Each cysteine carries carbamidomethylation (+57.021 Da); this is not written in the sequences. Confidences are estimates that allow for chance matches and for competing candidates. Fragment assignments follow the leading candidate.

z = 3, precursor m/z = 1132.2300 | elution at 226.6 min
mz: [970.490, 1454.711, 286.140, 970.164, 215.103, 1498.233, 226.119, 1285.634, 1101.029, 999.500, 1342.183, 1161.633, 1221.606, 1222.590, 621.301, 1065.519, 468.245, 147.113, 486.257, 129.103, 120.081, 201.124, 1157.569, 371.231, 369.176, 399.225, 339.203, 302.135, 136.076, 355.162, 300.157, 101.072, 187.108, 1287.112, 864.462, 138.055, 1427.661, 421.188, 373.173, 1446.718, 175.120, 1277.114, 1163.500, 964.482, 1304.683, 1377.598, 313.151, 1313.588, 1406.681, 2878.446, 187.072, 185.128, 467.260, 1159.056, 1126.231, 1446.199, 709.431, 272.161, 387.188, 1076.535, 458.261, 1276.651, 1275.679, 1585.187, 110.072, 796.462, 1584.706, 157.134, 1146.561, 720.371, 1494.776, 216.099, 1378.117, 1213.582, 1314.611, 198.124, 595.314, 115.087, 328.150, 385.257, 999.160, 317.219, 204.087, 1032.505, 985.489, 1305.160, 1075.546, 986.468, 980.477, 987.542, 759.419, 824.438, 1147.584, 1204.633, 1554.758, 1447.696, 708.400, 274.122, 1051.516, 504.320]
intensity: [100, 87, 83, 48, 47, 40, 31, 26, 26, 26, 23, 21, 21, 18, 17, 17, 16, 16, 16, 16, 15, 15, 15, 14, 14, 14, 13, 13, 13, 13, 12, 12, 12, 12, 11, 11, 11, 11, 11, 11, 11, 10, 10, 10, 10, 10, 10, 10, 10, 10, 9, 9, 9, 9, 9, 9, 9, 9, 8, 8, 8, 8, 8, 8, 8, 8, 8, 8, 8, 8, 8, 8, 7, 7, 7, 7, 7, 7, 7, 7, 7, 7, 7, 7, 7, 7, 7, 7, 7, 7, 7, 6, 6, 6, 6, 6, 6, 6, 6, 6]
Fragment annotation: 101.072 = immonium Q | 120.081 = immonium F | 129.103 = y1-H2O | 136.076 = immonium Y | 147.113 = y1 | 157.134 = int. AL-CO | 185.128 = int. AL | 187.072 = int. DA | 187.108 = a2 | 198.124 = int. PQ-CO | 201.124 = int. LS | 215.103 = b2 | 216.099 = int. SQ | 226.119 = int. PQ | 272.161 = int. ALS | 286.140 = b3 | 300.157 = int. DAL | 313.151 = int. SPQ | 317.219 = y3 | 339.203 = int. PQL | 371.231 = a4 | 387.188 = int. DALS | 399.225 = b4 | 458.261 = a5 | 467.260 = int. PQLQ | 468.245 = b5-H2O | 486.257 = b5 | 708.400 = int. PQLQQL | 759.419 = y15 2+ | 796.462 = a8 | 824.438 = b8 | 864.462 = y9 | 985.489 = y18 2+ | 1065.519 = y19 2+ | 1101.029 = y20 2+ | 1126.231 = parent-NH3 3+ | 1157.569 = y21 2+ | 1161.633 = y12 | 1221.606 = y22 2+ | 1277.114 = y23-NH3 2+ | 1285.634 = y23 2+ | 1342.183 = y24 2+ | 1446.199 = y26-NH3 2+ | 1454.711 = y26 2+ | 1498.233 = y27 2+ | 1554.758 = y28 2+
ID: VDALSPQLQQLACECYSRLPSLGAGFSQGLK isolated at M+1, strong, 85%; alternatively other, very weak, 15%
Modified residues: only the fixed ones
Chemical formula: C147H237N41O47S2
Monoisotopic mass: 3392.6857 Da
Share of listed intensity explained: 56%
Source protein: Proline-, glutamic acid- and leucine-rich protein 1 (PELP1, Q8IZL8)
Location: 225-255
Species: Homo sapiens
Measured neutral mass: 3393.668 Da (M+1 peak)
Order taken from the database: V1-D2, P6-Q7, E14-Y16, S17-L19, P20-L22, G23-Q28, G29-L30

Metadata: The sample under study is from Homo sapiens. Sample conditions: material: cells; extract: HLA class I bound peptides (immunoprecipitation); fraction: SCX fraction 2. Peptide fragmentation: HCD.